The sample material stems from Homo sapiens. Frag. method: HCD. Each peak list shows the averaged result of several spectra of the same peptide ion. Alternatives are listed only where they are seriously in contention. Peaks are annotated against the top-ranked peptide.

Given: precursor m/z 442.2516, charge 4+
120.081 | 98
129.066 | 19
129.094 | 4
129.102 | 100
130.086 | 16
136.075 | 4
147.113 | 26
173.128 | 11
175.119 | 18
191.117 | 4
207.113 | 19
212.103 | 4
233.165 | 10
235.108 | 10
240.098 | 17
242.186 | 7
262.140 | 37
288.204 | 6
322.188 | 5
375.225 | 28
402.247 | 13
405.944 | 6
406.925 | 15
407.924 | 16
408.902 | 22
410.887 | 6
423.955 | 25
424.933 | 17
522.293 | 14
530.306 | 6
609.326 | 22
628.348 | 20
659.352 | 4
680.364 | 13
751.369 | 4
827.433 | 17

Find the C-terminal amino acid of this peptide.
K, lysine.

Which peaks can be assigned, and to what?
y1 +K 147.113; y2 +D 262.140; y3 +I 375.225; y4 +F 522.293; y5 +S 609.326; y6 +A 680.364; y7 +F 827.433; y1-H2O 129.102; y1-NH3 130.086; int SF-CO 207.113; int SF 235.108; int IK 242.186; immonium F 120.081

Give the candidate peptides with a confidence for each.
QIKVLNDKFASFIDK (almost certain)